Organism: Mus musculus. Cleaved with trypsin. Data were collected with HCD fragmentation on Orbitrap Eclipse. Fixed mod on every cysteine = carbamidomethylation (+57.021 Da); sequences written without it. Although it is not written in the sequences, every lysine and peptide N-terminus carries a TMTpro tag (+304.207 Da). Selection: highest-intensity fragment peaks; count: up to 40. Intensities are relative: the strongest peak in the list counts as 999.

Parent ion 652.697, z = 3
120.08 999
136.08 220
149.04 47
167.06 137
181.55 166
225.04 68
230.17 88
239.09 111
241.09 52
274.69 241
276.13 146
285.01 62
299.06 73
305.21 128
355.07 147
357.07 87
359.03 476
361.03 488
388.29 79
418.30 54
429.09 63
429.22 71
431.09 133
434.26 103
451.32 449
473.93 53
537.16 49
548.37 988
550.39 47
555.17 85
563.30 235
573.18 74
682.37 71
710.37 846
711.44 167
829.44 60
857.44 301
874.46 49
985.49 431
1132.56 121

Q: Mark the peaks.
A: 120.08 (Imm-F); 136.08 (Imm-Y); 274.69 (y2 2+); 276.13 (internal-FQ); 305.21 (cleaved tag); 434.26 (b1); 451.32 (y1); 548.37 (y2); 563.30 (b2); 682.37 (a3); 710.37 (b3); 711.44 (y3); 829.44 (a4); 857.44 (b4); 985.49 (b5); 1132.56 (b6)

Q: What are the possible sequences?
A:
1) EEFFQFLYPK - almost certain, 99%

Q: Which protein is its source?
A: ATP synthase peripheral stalk subunit b, mitochondrial (Atp5pb, Q9CQQ7), residues 61 to 70.

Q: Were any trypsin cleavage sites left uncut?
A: No, none.

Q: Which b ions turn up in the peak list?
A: b1, b2, b3, b4, b5 and b6.

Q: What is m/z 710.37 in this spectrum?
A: m/z 710.37 corresponds to b3, i.e. the first 3 residues (EEF), charge 1+.